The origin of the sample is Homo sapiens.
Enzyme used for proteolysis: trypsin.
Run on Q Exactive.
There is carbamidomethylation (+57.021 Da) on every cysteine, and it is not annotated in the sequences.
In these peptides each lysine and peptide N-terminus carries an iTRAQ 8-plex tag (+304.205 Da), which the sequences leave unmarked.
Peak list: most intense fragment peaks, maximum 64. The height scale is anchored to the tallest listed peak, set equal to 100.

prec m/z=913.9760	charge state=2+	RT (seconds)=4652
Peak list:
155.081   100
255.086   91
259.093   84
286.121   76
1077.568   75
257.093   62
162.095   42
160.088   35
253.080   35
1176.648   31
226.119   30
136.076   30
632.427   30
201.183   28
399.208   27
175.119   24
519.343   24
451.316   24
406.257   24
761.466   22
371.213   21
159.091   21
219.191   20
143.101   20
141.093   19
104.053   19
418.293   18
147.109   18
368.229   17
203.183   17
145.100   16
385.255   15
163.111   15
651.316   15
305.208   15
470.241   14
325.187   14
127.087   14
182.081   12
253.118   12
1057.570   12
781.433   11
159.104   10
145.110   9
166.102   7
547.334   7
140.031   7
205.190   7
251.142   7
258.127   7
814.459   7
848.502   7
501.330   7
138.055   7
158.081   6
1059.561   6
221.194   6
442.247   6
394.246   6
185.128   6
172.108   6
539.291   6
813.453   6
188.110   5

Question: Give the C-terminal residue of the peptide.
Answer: Tyrosine, i.e. Y.

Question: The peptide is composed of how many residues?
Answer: Length: 14 residues.

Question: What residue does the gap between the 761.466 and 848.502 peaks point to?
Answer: The residue matching the gap of 87.036 is serine (S), residue mass 87.032.

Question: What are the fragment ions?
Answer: M immonium at 104.053 | Y immonium at 136.076 | y1 at 182.081 | y2 at 253.118 | int(PGM) at 286.121 | int(PGML) at 399.208 | b1 at 406.257 | int(PGMLA) at 470.241 | b2-H2O at 501.330 | b2 at 519.343 | b3 at 632.427 | y6 at 651.316 | b4 at 761.466 | b5 at 848.502 | b7-H2O at 1059.561 | b7 at 1077.568 | b8 at 1176.648

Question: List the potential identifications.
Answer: TILESNDVPGMLAY
Reliability: 0.99